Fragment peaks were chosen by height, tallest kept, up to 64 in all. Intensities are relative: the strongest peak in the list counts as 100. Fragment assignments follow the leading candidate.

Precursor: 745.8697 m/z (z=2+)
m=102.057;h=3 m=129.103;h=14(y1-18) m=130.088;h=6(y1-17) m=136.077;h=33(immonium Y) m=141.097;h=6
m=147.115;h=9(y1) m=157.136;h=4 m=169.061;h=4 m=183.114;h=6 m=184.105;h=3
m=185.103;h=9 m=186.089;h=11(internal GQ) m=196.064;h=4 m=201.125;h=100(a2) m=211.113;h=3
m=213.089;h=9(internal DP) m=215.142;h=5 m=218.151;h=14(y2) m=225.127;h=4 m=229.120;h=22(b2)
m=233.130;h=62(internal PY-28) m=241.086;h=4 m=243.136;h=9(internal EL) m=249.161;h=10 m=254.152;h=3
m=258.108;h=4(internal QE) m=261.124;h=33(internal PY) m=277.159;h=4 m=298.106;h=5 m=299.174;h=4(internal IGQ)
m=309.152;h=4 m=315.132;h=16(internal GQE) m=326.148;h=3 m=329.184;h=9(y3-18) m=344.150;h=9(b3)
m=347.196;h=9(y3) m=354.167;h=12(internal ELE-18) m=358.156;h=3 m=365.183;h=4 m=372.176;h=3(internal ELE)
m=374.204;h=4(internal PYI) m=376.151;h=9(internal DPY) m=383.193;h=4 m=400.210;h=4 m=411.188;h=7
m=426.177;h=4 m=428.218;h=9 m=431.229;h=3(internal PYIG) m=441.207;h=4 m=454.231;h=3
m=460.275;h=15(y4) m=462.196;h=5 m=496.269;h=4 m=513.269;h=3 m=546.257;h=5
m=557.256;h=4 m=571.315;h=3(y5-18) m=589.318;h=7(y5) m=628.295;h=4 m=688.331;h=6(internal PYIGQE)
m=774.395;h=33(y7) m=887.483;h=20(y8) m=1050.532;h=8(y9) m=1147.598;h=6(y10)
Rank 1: DLDPYIGQELEAK
Chance of being right: 99%
PTMs: none
Monoisotopic mass: 1489.7300 Da
Precursor mass error: -3.5 ppm
Intensity explained: 77%
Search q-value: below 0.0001
Protein: Small ribosomal subunit protein bS1 (Cgl1359, Q8NQR5)
Residues: 158-170
Observed mass: 1489.725 Da
Stretches of unproven order: D1-L2, G7-Q8

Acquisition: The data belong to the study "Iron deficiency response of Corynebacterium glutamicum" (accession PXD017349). In terms of species, the sample is from Corynebacterium glutamicum ATCC 13032. Sample conditions: strain: ATCC 13032; genotype: wild type; material: cells; medium: glucose minimal medium; time: late exponential phase; treatment: regular iron; dose: 36 µM iron. Enzymatic digestion was performed using trypsin. MS used: TripleTOF 6600.